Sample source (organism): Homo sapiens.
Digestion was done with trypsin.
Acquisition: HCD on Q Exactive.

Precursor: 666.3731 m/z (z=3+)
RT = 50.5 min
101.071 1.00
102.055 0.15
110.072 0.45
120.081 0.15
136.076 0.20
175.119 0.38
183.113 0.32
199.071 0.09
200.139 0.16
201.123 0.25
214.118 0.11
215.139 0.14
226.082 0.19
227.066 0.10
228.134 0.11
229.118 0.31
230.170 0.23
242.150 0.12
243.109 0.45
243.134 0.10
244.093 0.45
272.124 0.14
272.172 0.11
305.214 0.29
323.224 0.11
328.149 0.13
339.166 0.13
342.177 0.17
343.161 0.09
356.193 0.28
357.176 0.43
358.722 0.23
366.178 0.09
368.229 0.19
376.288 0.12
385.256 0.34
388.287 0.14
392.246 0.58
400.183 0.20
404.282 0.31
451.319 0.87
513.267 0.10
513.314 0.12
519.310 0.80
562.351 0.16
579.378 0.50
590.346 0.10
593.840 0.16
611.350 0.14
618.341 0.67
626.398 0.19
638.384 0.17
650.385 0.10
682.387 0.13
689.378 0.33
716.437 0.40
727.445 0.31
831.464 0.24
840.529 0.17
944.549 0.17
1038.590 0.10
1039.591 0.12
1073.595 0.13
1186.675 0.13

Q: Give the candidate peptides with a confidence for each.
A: IDQVNQLLELDHQK(+304.21), 99%

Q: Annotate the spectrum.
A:
ion	m/z
y1	451.32
y2	579.38
y3	716.44
y3²⁺	358.72
y4	831.46
y5	944.55
y6	1073.60
y7	1186.68
y7²⁺	593.84
y8²⁺	650.39
b2	229.12
b3	357.18
y2-NH3	562.35
b3-H2O	339.17
a2	201.12
int(QVN)	342.18
int(DQV)	343.16
int(NQL)	356.19
int(LDH)	366.18
Q immonium	101.07
E immonium	102.06
H immonium	110.07
tag ion	305.21

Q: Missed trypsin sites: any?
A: No missed cleavages.